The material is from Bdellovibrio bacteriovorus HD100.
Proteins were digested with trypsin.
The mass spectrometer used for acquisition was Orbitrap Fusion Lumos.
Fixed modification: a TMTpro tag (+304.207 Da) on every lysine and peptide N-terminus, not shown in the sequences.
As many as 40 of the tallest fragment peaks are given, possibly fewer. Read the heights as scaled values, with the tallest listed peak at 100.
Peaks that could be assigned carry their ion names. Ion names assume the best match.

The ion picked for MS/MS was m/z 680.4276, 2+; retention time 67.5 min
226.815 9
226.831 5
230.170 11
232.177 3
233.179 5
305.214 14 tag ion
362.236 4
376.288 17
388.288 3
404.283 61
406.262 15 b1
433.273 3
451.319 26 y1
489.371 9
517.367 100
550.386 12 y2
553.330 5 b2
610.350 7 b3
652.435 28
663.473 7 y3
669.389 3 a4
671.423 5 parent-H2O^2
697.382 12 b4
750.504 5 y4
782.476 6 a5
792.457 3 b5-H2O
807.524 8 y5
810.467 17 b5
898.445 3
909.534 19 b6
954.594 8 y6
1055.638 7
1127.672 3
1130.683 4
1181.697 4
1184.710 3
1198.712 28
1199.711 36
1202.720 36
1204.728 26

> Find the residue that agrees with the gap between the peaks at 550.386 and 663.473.
A difference of 113.087 is observed; it matches leucine or isoleucine (L/I), residue mass 113.084.

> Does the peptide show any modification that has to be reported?
No modifications to list.

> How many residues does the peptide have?
7 residues.

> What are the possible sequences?
#1 TFGSLVK	very high

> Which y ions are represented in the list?
y1, y2, y3, y4, y5 and y6.

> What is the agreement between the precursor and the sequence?
Calculation gives m/z 680.4282, hence an error of -0.9 ppm.